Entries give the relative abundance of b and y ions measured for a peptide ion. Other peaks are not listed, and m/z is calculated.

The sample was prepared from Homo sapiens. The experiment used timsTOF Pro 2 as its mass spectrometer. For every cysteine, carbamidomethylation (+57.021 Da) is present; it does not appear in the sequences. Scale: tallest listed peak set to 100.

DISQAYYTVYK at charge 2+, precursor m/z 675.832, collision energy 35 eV
* 310.176 = 55 "y2"
* 409.245 = 85 "y3"
* 444.209 = 62 "b4"
* 510.292 = 32 "y4"
* 673.356 = 54 "y5"
* 678.309 = 14 "b6"
* 836.419 = 51 "y6"
* 907.456 = 100 "y7"
* 1035.515 = 32 "y8"
* 1122.547 = 14 "y9"

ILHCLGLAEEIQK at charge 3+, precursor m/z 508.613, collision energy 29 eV
* 259.153 = 26 "y4(2+)"
* 275.171 = 22 "y2"
* 347.689 = 13 "b6(2+)"
* 364.234 = 29 "b3"
* 388.255 = 38 "y3"
* 439.749 = 6 "b8(2+)"
* 517.298 = 17 "y4"
* 524.265 = 50 "b4"
* 637.349 = 23 "b5"
* 646.341 = 100 "y5"
* 649.332 = 9 "y11(2+)"
* 694.370 = 21 "b6"
* 717.378 = 28 "y6"
* 807.455 = 43 "b7"
* 830.462 = 26 "y7"
* 878.492 = 5 "b8"
* 887.483 = 37 "y8"
* 1007.534 = 16 "b9"
* 1160.598 = 28 "y10"

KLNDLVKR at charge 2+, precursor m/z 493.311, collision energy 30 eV
* 402.282 = 63 "y3"
* 515.366 = 100 "y4"
* 630.393 = 82 "y5"
* 683.409 = 53 "b6"
* 744.436 = 48 "y6"
* 857.520 = 55 "y7"

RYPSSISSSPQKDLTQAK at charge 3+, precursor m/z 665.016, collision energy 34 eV
* 352.690 = 72 "b6(2+)"
* 396.206 = 49 "b7(2+)"
* 402.235 = 26 "y7(2+)"
* 417.224 = 9 "b3"
* 447.256 = 11 "y4"
* 504.257 = 39 "b4"
* 514.790 = 53 "y9(2+)"
* 558.306 = 59 "y10(2+)"
* 560.340 = 34 "y5"
* 591.289 = 100 "b5"
* 601.822 = 22 "y11(2+)"
* 645.338 = 68 "y12(2+)"
* 675.367 = 44 "y6"
* 704.373 = 48 "b6"
* 717.355 = 71 "b13(2+)"
* 791.405 = 33 "b7"
* 803.462 = 51 "y7"
* 878.437 = 34 "b8"
* 931.521 = 26 "y8"
* 965.469 = 23 "b9"
* 1028.573 = 59 "y9"
* 1115.605 = 9 "y10"
* 1190.580 = 9 "b11"
* 1202.638 = 11 "y11"
* 1289.670 = 20 "y12"
* 1576.818 = 10 "y15"

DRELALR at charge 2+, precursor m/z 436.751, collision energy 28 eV
* 272.135 = 33 "b2"
* 359.240 = 45 "y3"
* 401.178 = 37 "b3"
* 472.324 = 32 "y4"
* 514.262 = 34 "b4"
* 585.299 = 71 "b5"
* 601.367 = 100 "y5"
* 698.383 = 30 "b6"

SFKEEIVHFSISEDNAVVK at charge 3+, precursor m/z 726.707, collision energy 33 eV
* 363.203 = 35 "b3"
* 485.753 = 70 "b8(2+)"
* 492.245 = 12 "b4"
* 530.330 = 38 "y5"
* 559.287 = 38 "b9(2+)"
* 602.803 = 30 "b10(2+)"
* 621.288 = 21 "b5"
* 659.346 = 40 "b11(2+)"
* 673.341 = 68 "y12(2+)"
* 774.399 = 40 "y7"
* 779.417 = 19 "y14(2+)"
* 824.896 = 23 "b14(2+)"
* 833.440 = 33 "b7"
* 843.938 = 54 "y15(2+)"
* 861.431 = 46 "y8"
* 908.460 = 11 "y16(2+)"
* 917.436 = 26 "b16(2+)"
* 966.971 = 32 "b17(2+)"
* 970.499 = 24 "b8"
* 972.507 = 100 "y17(2+)"
* 1061.547 = 9 "y10"
* 1208.616 = 51 "y11"
* 1345.675 = 47 "y12"

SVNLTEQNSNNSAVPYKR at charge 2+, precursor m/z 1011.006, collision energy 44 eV
* 301.151 = 98 "b3"
* 414.235 = 95 "b4"
* 563.330 = 50 "y4"
* 662.398 = 23 "y5"
* 733.436 = 50 "y6"
* 1048.553 = 48 "y9"
* 1249.628 = 100 "y11"
* 1377.687 = 93 "y12"
* 1458.682 = 98 "b14"
* 1506.729 = 98 "y13"
* 1607.777 = 23 "y14"